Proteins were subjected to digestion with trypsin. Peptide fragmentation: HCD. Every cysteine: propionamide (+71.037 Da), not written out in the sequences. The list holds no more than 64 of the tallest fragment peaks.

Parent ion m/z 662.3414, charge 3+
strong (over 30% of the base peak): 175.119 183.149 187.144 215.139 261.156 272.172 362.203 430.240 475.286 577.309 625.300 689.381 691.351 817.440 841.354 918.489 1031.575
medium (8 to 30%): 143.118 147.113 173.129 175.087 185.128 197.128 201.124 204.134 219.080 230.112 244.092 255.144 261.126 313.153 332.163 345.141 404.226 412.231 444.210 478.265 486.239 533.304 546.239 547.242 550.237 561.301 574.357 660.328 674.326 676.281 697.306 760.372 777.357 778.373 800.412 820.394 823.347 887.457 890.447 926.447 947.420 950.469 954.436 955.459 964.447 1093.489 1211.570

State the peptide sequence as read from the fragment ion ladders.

Precursor: m/z 662.3414; charge: 3+; neutral mass: 1984.002 Da.

We read the y series from the C-terminus, starting from water plus a proton (19.018):
y1 147.113: +128.095 = K
y2 204.134: +57.021 = G
y3 261.156: +57.022 = G
y4 362.203: +101.047 = T
y5 475.286: +113.083 = L/I
y6 574.357: +99.071 = V
y7 689.381: +115.024 = D
y8 817.440: +128.059 = Q
y9 918.489: +101.049 = T
y10 1031.575: +113.086 = L/I
Going from the last y ion to the whole peptide (MH+): 953.43 = a gap of unknown composition

With a proton (1.007) as the starting point, the b ladder from the N-terminus reads:
b2 185.128: +184.121 = possibly A + L/I
b3 332.163: +147.035 = M(+15.99)
b5 550.237: +218.074 = possibly A + M(+15.99), or M + S
b6 697.306: +147.069 = F
b8 841.354: +144.048 = possibly G + S
b9 954.436: +113.082 = L/I

Together the steps give (184.121 Da)M[Oxidation](218.074 Da)F(144.048 Da)LLTQDVLTGGK, with each open stretch written as its mass. Mass does not tell L from I, so L stands for either.

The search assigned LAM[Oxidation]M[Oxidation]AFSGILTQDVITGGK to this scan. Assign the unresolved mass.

The gap of 184.121 is LA, calculated 184.121.
The gap of 218.074 is M[Oxidation]A, calculated 218.073.
The gap of 144.048 is SG, calculated 144.053.
Peptide mass: 1984.001 Da (calculated).

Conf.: confident
Peak assignments: 147.113: y1, 204.134: y2, 261.156: y3, 362.203: y4, 475.286: y5, 574.357: y6, 689.381: y7, 817.440: y8, 918.489: y9, 1031.575: y10, 185.128: b2, 332.163: b3, 550.237: b5, 697.306: b6, 841.354: b8, 954.436: b9, 800.412: y8-NH3, 486.239: b5-CH4SO, 777.357: b8-CH4SO, 823.347: b8-H2O, 890.447: b9-CH4SO, 926.447: a9, 345.141: int TQD, 444.210: int TQDV